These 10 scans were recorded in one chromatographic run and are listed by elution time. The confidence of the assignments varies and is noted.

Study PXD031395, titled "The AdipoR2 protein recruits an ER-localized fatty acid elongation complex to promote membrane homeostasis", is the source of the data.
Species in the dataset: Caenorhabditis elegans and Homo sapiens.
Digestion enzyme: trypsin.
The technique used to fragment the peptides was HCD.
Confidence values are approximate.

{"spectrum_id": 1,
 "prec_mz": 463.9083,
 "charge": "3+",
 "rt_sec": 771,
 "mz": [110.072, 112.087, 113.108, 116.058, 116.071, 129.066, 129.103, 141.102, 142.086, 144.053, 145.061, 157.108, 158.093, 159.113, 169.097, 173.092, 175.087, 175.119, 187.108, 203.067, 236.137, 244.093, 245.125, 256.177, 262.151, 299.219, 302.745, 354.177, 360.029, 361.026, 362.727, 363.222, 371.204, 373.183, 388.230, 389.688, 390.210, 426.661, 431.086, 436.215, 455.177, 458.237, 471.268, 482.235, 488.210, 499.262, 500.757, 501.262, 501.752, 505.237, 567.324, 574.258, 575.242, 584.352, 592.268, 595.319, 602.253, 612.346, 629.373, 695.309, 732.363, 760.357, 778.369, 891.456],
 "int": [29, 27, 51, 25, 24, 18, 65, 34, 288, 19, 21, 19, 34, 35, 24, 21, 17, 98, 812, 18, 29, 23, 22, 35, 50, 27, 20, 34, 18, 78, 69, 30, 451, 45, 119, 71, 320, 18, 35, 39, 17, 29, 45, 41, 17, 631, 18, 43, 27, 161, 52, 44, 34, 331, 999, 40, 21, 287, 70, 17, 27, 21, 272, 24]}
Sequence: RVDQLK(cm)SDQSR [moderate, 75%]
Observed mass: 1388.703 Da
Ion assignments:
  112.087 R-NH3 immonium
  157.108 y1-H2O
  158.093 y1-NH3
  175.119 y1
  203.067 internal-SD
  244.093 internal-DQ
  245.125 y2-NH3
  256.177 b2
  262.151 y2
  354.177 b3-NH3
  371.204 b3
  373.183 y3-NH3
  389.688 y6 2+
  390.210 y3
  458.237 parent-NH3 3+
  471.268 a4
  482.235 b4-NH3
  488.210 y4-NH3
  499.262 b4
  500.757 b8 2+
  505.237 y4
  574.258 y5-H2O
  575.242 y5-NH3
  584.352 a5
  592.268 y5
  595.319 b5-NH3
  612.346 b5
  760.357 y6-H2O
  778.369 y6
  891.456 y7

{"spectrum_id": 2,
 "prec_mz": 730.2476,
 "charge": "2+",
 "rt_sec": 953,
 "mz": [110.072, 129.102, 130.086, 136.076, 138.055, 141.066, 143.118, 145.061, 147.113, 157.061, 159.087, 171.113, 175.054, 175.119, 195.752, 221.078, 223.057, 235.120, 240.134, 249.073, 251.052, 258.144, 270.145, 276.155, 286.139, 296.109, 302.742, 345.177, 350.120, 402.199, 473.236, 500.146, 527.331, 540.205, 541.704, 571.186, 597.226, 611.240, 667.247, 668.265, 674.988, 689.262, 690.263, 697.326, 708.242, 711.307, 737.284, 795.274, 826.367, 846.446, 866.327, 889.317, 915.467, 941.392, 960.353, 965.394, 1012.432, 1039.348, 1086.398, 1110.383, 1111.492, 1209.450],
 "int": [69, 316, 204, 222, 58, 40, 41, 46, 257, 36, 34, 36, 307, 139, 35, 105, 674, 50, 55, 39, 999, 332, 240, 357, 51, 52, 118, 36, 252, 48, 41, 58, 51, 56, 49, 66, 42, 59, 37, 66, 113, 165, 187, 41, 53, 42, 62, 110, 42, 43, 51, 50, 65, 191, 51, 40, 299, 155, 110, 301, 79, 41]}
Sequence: TC(mmts)VADESAEN(-nh3)C(mmts)DK [moderate, 70%]
Observed mass: 1458.481 Da
Ion assignments:
  129.102 y1-H2O
  130.086 y1-NH3
  147.113 y1
  223.057 a2
  251.052 b2
  350.120 b3
  708.242 y6
  795.274 y7
  1039.348 y9
  1110.383 y10
  1209.450 y11

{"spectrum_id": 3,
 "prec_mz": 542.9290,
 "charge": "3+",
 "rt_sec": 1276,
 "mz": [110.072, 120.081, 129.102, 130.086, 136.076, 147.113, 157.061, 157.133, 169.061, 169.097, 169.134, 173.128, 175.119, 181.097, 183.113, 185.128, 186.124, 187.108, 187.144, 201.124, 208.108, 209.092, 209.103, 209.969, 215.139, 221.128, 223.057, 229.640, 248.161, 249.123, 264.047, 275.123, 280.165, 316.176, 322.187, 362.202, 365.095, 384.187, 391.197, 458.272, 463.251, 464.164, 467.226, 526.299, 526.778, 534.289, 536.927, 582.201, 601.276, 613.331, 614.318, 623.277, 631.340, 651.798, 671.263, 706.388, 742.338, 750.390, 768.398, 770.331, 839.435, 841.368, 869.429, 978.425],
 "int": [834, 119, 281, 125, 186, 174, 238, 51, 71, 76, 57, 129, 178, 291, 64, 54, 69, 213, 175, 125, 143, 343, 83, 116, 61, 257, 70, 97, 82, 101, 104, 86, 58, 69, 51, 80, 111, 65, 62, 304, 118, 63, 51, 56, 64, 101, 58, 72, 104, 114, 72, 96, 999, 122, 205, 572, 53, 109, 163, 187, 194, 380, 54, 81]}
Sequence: QPVTC(mmts)NVAHPATNTK [very high, 99%]
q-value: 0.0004; Observed mass: 1625.765 Da
Ion assignments:
  110.072 H immonium
  129.102 y1-H2O
  130.086 y1-NH3
  147.113 y1
  169.097 internal-PA
  173.128 internal-VT-CO
  183.113 internal-VT-H2O
  201.124 internal-VT
  208.108 b2-H2O
  209.092 b2-NH3
  209.103 internal-AH
  248.161 y2
  264.047 internal-C(mmts)N
  316.176 y6 2+
  362.202 y3
  365.095 internal-TC(mmts)N
  384.187 internal-PATN
  463.251 y4
  464.164 internal-VTC(mmts)N
  526.778 y10 2+
  534.289 y5
  536.927 parent-H2O 3+
  601.276 y11 2+
  613.331 y6-H2O
  614.318 y6-NH3
  631.340 y6
  651.798 y12 2+
  671.263 b6-H2O
  750.390 y7-H2O
  768.398 y7
  770.331 b7-H2O
  839.435 y8
  841.368 b8-H2O
  978.425 b9-H2O

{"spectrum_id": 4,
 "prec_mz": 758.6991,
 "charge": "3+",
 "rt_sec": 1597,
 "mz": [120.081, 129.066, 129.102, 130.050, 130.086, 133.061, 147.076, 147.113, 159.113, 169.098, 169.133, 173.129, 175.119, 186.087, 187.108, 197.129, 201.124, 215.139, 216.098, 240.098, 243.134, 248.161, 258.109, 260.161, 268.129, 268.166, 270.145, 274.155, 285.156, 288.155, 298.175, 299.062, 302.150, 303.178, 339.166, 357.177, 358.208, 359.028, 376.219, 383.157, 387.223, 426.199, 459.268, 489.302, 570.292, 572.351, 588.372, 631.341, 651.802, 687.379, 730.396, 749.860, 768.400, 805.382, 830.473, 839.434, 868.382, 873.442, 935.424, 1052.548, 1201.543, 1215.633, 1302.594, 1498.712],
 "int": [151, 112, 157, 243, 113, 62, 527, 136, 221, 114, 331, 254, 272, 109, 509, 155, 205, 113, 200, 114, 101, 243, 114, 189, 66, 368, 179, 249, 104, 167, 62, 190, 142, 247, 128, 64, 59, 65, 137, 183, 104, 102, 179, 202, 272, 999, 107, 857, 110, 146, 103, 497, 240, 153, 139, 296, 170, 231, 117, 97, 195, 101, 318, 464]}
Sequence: VSVTSSSQPVTC(mmts)NVAHPATNTK [very high, 99%]
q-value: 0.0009; Observed mass: 2273.075 Da
Ion assignments:
  129.102 y1-H2O
  130.086 y1-NH3
  147.113 y1
  159.113 a2
  169.098 b2-H2O
  169.133 internal-PV-CO
  173.129 internal-VT-CO
  187.108 b2
  197.129 internal-PV
  201.124 internal-VT
  216.098 internal-SQ
  248.161 y2
  268.166 b3-H2O
  270.145 internal-PAT
  285.156 internal-NVA
  288.155 internal-SVT
  298.175 internal-PVT
  387.223 b4
  631.341 y6
  651.802 y12 2+
  749.860 y14 2+
  768.400 y7
  805.382 y15-NH3 2+
  839.434 y8
  935.424 y18-H2O 2+
  1052.548 y10
  1201.543 y11
  1302.594 y12
  1498.712 y14

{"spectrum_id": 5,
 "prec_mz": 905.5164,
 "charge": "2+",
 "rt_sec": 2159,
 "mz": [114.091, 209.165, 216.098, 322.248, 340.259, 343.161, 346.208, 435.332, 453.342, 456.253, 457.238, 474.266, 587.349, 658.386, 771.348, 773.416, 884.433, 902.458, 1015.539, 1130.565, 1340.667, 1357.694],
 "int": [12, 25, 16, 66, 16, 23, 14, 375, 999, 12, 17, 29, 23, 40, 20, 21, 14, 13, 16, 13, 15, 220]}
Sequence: no reliable match
Observed mass: 1809.018 Da

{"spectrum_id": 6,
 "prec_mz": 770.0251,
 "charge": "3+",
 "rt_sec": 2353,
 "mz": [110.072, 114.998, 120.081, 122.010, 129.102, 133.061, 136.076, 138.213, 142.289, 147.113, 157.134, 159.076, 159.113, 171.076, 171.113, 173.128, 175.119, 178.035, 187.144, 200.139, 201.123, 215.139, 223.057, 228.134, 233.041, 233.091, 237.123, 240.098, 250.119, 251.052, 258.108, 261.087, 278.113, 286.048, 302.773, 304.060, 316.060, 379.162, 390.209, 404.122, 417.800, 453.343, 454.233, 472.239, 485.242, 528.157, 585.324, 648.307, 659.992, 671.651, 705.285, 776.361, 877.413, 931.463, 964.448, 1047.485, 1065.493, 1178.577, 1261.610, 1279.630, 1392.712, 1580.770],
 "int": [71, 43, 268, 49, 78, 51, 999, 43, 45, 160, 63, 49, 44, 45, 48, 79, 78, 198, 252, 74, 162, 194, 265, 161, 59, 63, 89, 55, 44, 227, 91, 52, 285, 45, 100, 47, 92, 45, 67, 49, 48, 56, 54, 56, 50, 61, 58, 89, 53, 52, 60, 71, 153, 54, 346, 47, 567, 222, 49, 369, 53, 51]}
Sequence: C(mmts)TYNLSSTLTLTSTQYNSHK [very high, 99%]
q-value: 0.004; Observed mass: 2307.053 Da
Ion assignments:
  110.072 H immonium
  122.010 a1
  129.102 y1-H2O
  136.076 Y immonium
  147.113 y1
  173.128 internal-LS-CO
  187.144 internal-TL-CO
  200.139 internal-NL-CO
  201.123 internal-LS
  215.139 internal-TL
  223.057 a2
  228.134 internal-NL
  233.041 b2-H2O
  250.119 internal-YN-CO
  251.052 b2
  278.113 internal-YN
  379.162 internal-TYN
  485.242 y4
  528.157 b4
  648.307 y5
  776.361 y6
  877.413 y7
  964.448 y8
  1047.485 y9-H2O
  1065.493 y9
  1178.577 y10
  1261.610 y11-H2O
  1279.630 y11
  1392.712 y12
  1580.770 y14

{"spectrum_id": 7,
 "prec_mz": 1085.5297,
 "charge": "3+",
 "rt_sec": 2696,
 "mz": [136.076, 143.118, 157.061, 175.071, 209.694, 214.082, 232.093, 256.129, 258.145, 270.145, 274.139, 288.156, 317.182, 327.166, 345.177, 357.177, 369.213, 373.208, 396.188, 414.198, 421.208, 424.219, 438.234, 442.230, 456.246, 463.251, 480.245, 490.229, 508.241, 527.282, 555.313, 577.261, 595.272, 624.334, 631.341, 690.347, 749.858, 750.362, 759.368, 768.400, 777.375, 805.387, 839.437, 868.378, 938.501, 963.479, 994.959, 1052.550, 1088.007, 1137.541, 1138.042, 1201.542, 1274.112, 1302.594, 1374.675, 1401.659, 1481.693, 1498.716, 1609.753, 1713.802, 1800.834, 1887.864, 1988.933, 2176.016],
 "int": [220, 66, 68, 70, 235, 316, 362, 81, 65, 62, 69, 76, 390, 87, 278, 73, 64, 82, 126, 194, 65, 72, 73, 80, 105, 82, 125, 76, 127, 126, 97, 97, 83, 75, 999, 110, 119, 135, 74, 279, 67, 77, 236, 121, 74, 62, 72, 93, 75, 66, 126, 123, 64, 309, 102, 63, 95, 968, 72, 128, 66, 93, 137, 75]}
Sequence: SSGLYSLSSVVSVTSSSQPVTC(mmts)NVAHPATNTK [very high, 99%]
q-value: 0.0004; Observed mass: 3253.567 Da
Ion assignments:
  136.076 Y immonium
  157.061 b2-H2O
  175.071 b2
  214.082 b3-H2O
  232.093 b3
  256.129 internal-SSV-H2O
  258.145 internal-SGL
  270.145 internal-PAT
  274.139 internal-SSV
  288.156 internal-SLS
  317.182 a4
  327.166 b4-H2O
  345.177 b4
  373.208 internal-SSVV
  421.208 internal-SGLY
  463.251 y4
  480.245 a5
  490.229 b5-H2O
  508.241 b5
  577.261 b6-H2O
  595.272 b6
  631.341 y6
  690.347 b7-H2O
  749.858 y14 2+
  750.362 y14 2+ iso1
  768.400 y7
  777.375 b8-H2O
  839.437 y8
  938.501 y9
  963.479 b10-H2O
  994.959 y19 2+
  1052.550 y10
  1088.007 y21 2+
  1137.541 y22 2+
  1138.042 y22 2+ iso1
  1201.542 y11
  1274.112 y25 2+
  1302.594 y12
  1401.659 y13
  1481.693 y14-NH3
  1498.716 y14
  1609.753 y15-NH3
  1713.802 y16
  1800.834 y17
  1887.864 y18
  1988.933 y19

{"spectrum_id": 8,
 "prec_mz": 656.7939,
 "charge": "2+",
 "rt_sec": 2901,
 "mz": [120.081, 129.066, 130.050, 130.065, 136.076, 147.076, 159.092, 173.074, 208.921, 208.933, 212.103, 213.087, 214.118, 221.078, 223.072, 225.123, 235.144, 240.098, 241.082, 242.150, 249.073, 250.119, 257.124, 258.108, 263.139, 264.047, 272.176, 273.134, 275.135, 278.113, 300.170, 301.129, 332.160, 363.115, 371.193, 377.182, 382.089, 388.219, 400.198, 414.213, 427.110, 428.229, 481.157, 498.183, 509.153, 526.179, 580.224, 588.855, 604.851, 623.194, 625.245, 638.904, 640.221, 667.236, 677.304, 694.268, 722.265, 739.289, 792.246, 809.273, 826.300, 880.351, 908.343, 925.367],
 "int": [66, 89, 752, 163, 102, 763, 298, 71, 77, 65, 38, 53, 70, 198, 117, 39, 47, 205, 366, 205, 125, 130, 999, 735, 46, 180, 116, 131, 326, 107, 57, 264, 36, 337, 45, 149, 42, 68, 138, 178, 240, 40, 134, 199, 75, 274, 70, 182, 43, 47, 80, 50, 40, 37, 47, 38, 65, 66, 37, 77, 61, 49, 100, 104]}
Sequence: VC(mmts)NYVNWIQQ [very high, 99%]
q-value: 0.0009; Protein match: Trypsin (P00761); Taxon: Sus scrofa; Observed mass: 1311.573 Da
Ion assignments:
  129.066 y1-H2O
  130.050 y1-NH3
  136.076 Y immonium
  147.076 y1
  159.092 W immonium
  214.118 internal-VN
  221.078 a2
  235.144 internal-YV-CO
  242.150 internal-IQ
  249.073 b2
  250.119 internal-NY-CO
  257.124 y2-H2O
  258.108 y2-NH3
  263.139 internal-YV
  264.047 internal-C(mmts)N
  272.176 internal-WI-CO
  273.134 internal-NW-CO
  275.135 y2
  278.113 internal-NY
  300.170 internal-WI
  301.129 internal-NW
  363.115 b3
  371.193 y3-NH3
  377.182 internal-NYV
  388.219 y3
  400.198 internal-VNW
  414.213 internal-NWI
  427.110 internal-C(mmts)NY
  428.229 internal-WIQ
  498.183 a4
  509.153 b4-NH3
  526.179 b4
  625.245 b5
  722.265 b6-NH3
  739.289 b6
  908.343 b7-NH3
  925.367 b7

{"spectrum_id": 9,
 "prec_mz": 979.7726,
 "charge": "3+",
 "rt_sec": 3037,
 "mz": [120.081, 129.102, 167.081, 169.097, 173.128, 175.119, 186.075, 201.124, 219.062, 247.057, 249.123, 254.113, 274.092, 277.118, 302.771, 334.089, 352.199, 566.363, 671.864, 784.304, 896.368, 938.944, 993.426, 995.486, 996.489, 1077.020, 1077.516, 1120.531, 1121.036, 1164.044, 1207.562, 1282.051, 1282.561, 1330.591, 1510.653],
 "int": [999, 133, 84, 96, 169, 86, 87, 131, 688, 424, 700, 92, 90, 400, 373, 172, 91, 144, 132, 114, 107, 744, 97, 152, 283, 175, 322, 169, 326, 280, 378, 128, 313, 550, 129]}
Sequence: FEPC(mmts)SSSYLPLRPSEGFPNYC(mmts)TPPR as its M+1 isotope [very high, 99%]
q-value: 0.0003; Protein match: Keratinocyte proline-rich protein (KPRP, Q5T749); Taxon: Homo sapiens; Observed mass: 2936.296 Da (M+1 peak)
Ion assignments:
  120.081 F immonium
  175.119 y1
  219.062 internal-PC(mmts)-CO
  247.057 internal-PC(mmts)
  249.123 a2
  277.118 b2
  334.089 internal-PC(mmts)S
  352.199 y3-NH3
  896.368 y7
  938.944 y16 2+
  993.426 y8
  995.486 y17 2+
  1077.020 y18 2+
  1077.516 y18 2+ iso1
  1120.531 y19 2+
  1121.036 y19 2+ iso1
  1164.044 y20 2+
  1207.562 y21 2+
  1282.051 y22 2+
  1282.561 y22 2+ iso1
  1330.591 y23 2+
  1510.653 y13

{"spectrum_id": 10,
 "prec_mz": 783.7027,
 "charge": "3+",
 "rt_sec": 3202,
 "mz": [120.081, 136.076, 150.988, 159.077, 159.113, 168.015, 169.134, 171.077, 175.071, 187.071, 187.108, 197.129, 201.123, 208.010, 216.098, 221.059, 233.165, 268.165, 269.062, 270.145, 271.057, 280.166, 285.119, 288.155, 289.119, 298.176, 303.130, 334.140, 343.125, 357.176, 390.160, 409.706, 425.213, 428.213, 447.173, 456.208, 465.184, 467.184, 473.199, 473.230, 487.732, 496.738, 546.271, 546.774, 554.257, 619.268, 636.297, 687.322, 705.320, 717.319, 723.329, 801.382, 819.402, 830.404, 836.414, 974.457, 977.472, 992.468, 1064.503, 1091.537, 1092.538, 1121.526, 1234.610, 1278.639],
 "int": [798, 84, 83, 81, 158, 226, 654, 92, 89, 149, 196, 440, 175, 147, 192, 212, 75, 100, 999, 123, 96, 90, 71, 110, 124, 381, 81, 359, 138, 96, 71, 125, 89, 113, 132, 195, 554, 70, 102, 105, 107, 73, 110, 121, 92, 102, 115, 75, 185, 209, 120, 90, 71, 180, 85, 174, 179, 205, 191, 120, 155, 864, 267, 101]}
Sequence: QSSGLYSLSSVVSVTSSSQPVTC(mmts) [high, 90%]
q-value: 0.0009; Observed mass: 2348.086 Da
Ion assignments:
  136.076 Y immonium
  168.015 y1
  216.098 b2
  269.062 y2
  270.145 internal-SLS-H2O
  280.166 internal-PVT-H2O
  285.119 b3-H2O
  288.155 internal-SLS
  298.176 internal-PVT
  303.130 b3
  343.125 b4-NH3
  390.160 internal-SSSQ
  447.173 y4-H2O
  456.208 b5-NH3
  465.184 y4
  473.230 b5
  619.268 b6-NH3
  636.297 b6
  705.320 b7-H2O
  723.329 b7
  836.414 b8
  992.468 b10-H2O
  1091.537 b11-H2O
  1092.538 b11-H2O iso1